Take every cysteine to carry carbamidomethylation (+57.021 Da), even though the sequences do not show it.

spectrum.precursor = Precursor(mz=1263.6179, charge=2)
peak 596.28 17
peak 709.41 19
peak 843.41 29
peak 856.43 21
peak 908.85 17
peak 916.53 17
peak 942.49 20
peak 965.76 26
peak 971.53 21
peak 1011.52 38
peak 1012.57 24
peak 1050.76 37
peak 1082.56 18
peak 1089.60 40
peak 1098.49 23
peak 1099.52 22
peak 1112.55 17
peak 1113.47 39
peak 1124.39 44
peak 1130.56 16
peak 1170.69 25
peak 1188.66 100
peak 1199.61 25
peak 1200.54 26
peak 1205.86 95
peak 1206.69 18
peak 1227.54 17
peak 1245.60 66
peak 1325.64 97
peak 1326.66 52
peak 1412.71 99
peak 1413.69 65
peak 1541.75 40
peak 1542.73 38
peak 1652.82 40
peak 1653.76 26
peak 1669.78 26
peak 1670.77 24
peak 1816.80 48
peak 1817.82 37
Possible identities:
1. DYFGLLFQESPEQKNWLDPAK at M+1: 85%
Modifications: none
Monoisotopic mass: 2524.2274 Da
Share of listed intensity explained: 65%
Cleavages seen: 12 of 20
Observed mass: 2525.221 Da (M+1 peak)
Stretches of unproven order: G4-L5, P11-E12, N15-K21
Annotation: 1412.71: y12 | 1325.64: y11 | 1205.86: y20^2+ | 1413.69: y12 isotope | 1326.66: y11 isotope | 1816.80: y15 | 1124.39: y19^2+ | 1541.75: y13 | 1113.47: b9 | 1542.73: y13 isotope | 1050.76: y18^2+ | 1817.82: y15 isotope | 843.41: y7 | 965.76: y16^2+ | 1200.54: b10 | 1669.78: y14 | 1670.77: y14 isotope | 1099.52: y9 | 856.43: b7 | 971.53: y8 | 709.41: b6 | 1082.56: y9-NH3 | 596.28: b5 | 908.85: y15^2+

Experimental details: Sample details: run type: standard; material: synthetic tryptic peptide pool. Peptides were fragmented with CID and the spectra were recorded on Orbitrap Fusion ETD. Fragment m/z values are accurate only to about 0.5. Sample: chemically synthesised peptides.